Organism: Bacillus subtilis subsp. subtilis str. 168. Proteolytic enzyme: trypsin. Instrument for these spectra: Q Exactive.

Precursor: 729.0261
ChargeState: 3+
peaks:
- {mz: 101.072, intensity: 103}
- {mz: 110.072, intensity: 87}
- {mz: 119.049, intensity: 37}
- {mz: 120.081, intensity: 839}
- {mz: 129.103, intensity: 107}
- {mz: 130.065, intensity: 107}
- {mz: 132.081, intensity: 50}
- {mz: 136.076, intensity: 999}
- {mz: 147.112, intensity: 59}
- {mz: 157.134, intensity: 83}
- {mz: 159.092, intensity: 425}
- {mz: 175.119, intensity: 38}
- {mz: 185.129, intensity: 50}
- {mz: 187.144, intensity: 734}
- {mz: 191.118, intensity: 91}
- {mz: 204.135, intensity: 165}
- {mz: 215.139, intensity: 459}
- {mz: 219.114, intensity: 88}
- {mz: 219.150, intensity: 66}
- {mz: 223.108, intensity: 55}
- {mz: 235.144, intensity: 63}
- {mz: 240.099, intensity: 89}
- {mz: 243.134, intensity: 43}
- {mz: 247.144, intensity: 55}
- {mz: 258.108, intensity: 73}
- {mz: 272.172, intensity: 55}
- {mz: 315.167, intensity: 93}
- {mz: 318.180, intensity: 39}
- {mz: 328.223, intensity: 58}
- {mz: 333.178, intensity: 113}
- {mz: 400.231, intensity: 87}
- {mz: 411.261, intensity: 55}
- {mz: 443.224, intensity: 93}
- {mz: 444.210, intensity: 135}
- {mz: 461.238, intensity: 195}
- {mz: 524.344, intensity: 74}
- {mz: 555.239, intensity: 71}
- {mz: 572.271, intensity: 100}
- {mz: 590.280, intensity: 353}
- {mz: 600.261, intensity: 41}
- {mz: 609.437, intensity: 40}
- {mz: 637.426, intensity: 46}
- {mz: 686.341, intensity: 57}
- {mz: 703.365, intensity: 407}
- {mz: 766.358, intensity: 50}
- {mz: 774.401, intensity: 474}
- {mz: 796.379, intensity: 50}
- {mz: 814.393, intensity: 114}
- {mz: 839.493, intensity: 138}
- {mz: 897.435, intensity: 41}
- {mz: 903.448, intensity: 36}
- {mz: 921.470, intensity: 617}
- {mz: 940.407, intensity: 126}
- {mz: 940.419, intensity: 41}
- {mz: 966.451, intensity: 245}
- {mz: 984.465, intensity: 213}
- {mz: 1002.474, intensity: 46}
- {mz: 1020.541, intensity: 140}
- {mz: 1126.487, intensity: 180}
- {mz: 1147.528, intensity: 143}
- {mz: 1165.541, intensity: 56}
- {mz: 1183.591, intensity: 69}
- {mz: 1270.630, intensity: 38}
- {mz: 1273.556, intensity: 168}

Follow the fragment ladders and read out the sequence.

Since the precursor at m/z 729.0261 has charge 3+, its neutral mass is 2184.056 Da.

From the C-terminus, the y series, with water plus one proton (19.018) as its origin:
y1 147.112: +128.094 = K
y2 204.135: +57.023 = G
y3 333.178: +129.043 = E
y4 461.238: +128.060 = Q
y5 590.280: +129.042 = E
y6 703.365: +113.085 = L/I
y7 774.401: +71.036 = A
y8 921.470: +147.069 = F
y9 1020.541: +99.071 = V
y10 1183.591: +163.050 = Y
y11 1270.630: +87.039 = S
What remains between the final y ion and the whole peptide (MH+)? 914.43 = unidentified residues

b series | from N-terminus | start H+ (1.007):
b2 215.139: +214.132 = a gap that may be L/I + T (this step gives no order)
b3 328.223: +113.084 = L/I
b ion 686.341: +358.118 = unidentified residues
b ion 814.393: +128.052 = Q
b ion 1002.474: +188.081 = a gap that may be G + M, or S + T (this step gives no order)
b ion 1165.541: +163.067 = Y

b 814.393 plus y 1270.630 differs from the neutral mass plus two protons by 101.05 = T

Partial sequence: (214.132 Da)L(358.118 Da)QTSYVFALEQEGK. Read L as L or I.

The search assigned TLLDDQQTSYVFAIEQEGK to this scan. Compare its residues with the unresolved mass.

- TL: calculated 214.132, observed 214.132
- DDQ: calculated 358.112, observed 358.118
Whole peptide: calculated 2184.059 Da, measured 2184.056.

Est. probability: 99%
Explained peaks: {"136.076": "imm Y", "120.081": "imm F", "187.144": "a_2", "921.470": "y_8", "774.401": "y_7", "215.139": "b_2", "703.365": "y_6", "590.280": "y_5", "984.465": "b_9-H2O", "461.238": "y_4", "204.135": "y_2", "1147.528": "b_10-H2O", "1020.541": "y_9", "444.210": "y_4-NH3", "814.393": "b_7", "333.178": "y_3", "129.103": "y_1-H2O", "101.072": "imm Q", "572.271": "y_5-H2O", "443.224": "y_4-H2O", "315.167": "y_3-H2O", "191.118": "internal FA-CO", "240.099": "internal EQ-H2O", "219.114": "internal FA", "157.134": "internal AI-CO", "258.108": "internal EQ", "1183.591": "y_10", "219.150": "internal VF-CO", "147.112": "y_1", "328.223": "b_3", "686.341": "b_6", "1165.541": "b_10", "247.144": "internal VF", "796.379": "b_7-H2O", "185.129": "internal AI", "1002.474": "b_9", "243.134": "internal IE", "897.435": "b_8-H2O", "318.180": "internal VFA", "1270.630": "y_11", "903.448": "y_8-H2O"}